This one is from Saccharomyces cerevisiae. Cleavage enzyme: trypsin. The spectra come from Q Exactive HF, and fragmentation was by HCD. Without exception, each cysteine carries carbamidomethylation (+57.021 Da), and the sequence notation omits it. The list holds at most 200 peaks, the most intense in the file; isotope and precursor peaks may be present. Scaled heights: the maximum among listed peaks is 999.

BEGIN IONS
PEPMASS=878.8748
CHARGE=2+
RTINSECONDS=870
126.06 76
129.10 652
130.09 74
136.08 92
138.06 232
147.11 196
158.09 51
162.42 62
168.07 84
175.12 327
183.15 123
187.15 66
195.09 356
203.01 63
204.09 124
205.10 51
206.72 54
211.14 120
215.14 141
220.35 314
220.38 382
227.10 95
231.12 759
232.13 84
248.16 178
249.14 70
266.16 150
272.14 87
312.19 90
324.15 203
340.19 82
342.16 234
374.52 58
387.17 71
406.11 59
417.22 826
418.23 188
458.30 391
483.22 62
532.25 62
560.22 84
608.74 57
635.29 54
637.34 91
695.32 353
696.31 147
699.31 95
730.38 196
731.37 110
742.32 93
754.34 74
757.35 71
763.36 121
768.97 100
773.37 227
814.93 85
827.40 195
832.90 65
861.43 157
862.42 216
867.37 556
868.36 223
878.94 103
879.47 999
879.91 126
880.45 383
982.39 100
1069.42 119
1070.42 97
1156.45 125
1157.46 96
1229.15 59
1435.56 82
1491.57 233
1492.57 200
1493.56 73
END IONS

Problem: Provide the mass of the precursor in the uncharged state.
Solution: It is 1755.735 Da, since (m/z − 1.00728) × 2 gives that value.

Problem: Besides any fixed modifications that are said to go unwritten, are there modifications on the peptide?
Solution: Yes. To report: deamidation on N8.

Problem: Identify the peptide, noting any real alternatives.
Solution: KHGFMSSN[Deamidated]GDYDGANR (high)

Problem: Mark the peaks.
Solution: 136.08: imm. Y, 158.09: y1-NH3, 175.12: y1, 249.14: b2-NH3, 266.16: b2, 272.14: y2-NH3, 342.16: int(HGF), 417.22: y4, 418.23: y4 13C, 532.25: y5, 695.32: y6, 757.35: b7-H2O, 867.37: y8, 982.39: y9, 1069.42: y10, 1070.42: y10 13C, 1156.45: y11, 1157.46: y11 13C, 1491.57: y14, 1492.57: y14 13C

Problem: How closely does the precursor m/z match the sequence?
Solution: The theoretical value, m/z 878.8708, yields a relative error of +4.5 ppm.

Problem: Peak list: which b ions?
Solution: b2.

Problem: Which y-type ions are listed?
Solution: y1, y4, y5, y6, y8, y9, y10, y11 and y14.